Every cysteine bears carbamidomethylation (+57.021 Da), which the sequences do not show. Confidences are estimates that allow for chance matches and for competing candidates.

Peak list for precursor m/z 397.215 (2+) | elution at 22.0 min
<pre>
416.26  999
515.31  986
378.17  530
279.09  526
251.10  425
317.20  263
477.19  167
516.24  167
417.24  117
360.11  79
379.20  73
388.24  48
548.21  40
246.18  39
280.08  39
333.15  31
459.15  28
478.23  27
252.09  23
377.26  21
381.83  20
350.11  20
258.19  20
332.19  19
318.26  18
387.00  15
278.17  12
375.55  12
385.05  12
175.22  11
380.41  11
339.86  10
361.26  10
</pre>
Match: DYVVAAR
Confidence: almost certain
Modifications: none; Chemical formula: C35H56N10O11; Theoretical neutral mass: 792.4130 Da; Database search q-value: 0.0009; Protein: UPF0182 protein Rv3193c (Rv3193c, P9WFL3); Location: 410-416; Taxon: Mycobacterium tuberculosis; Neutral mass: 792.415 Da; Residues whose order the peaks leave open: D1-Y2, A6-R7
Fragment assignments: {"246.18": "y2", "251.10": "a2", "279.09": "b2", "317.20": "y3", "360.11": "b3-18", "361.26": "b3-18 13C", "378.17": "b3", "379.20": "b3 13C", "388.24": "p-18(2+)", "416.26": "y4", "417.24": "y4 13C", "459.15": "b4-18", "477.19": "b4", "478.23": "b4 13C", "515.31": "y5", "516.24": "y5 13C", "548.21": "b5"}

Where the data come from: Sample: Mycobacterium tuberculosis variant bovis BCG. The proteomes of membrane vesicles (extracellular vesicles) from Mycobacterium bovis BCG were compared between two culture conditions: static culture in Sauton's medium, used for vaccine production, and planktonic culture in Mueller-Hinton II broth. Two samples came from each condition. Sample conditions: strain: BCG; material: membrane vesicles; extract: SDS-PAGE in-gel tryptic digest. Proteins were proteolysed with trypsin. Measurements were performed with LTQ Orbitrap Velos Pro as the instrument. Expect fragment mass errors of up to 0.5 m/z.